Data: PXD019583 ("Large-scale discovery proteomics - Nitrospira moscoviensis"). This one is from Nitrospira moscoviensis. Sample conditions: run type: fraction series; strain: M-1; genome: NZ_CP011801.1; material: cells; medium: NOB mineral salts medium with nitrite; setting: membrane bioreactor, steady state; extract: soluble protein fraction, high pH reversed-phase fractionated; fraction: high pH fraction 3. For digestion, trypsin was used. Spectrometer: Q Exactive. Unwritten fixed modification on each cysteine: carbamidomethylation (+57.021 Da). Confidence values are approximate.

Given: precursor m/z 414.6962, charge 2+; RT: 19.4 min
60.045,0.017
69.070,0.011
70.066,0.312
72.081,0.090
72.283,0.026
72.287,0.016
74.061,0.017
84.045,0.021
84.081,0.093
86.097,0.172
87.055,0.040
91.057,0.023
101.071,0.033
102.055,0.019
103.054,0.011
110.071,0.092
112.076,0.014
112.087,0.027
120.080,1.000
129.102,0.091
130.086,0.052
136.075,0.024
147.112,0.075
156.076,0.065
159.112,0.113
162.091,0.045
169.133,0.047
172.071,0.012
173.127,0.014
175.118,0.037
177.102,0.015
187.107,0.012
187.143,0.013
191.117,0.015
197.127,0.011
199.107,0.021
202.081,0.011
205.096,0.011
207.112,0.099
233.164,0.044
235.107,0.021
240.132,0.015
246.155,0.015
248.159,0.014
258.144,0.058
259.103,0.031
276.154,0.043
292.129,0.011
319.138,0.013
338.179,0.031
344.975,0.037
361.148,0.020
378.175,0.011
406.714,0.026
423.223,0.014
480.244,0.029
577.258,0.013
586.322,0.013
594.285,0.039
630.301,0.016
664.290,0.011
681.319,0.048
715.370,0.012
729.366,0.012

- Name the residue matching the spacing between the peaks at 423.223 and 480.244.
  gap=57.021; residue=glycine (G); residue mass=57.021

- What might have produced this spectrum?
  FSNGFEK
Estimated confidence: 0.99

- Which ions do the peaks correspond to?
  y1 (147.112); y2 (276.154); y3 (423.223); y4 (480.244); y5 (594.285); y6 (681.319); b2 (235.107); y1-H2O (129.102); y1-NH3 (130.086); y2-H2O (258.144); y5-NH3 (577.258); y6-NH3 (664.290); a2 (207.112); internal NG (172.071); internal GF-CO (177.102); internal SN (202.081); internal GF (205.096); internal SNG (259.103); internal NGF (319.138); Imm-S (60.045); Imm-E-H2O (84.045); Imm-K-NH3 (84.081); Imm-N (87.055); Imm-E (102.055); Imm-F (120.080)

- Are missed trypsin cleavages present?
  Count: 0.

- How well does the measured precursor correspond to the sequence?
  The calculated value is m/z 414.6980, and the resulting error is -4.2 ppm.

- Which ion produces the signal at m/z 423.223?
  The peak at m/z 423.223 comes from y3, that is, the last 3 residues (FEK), charge 1+.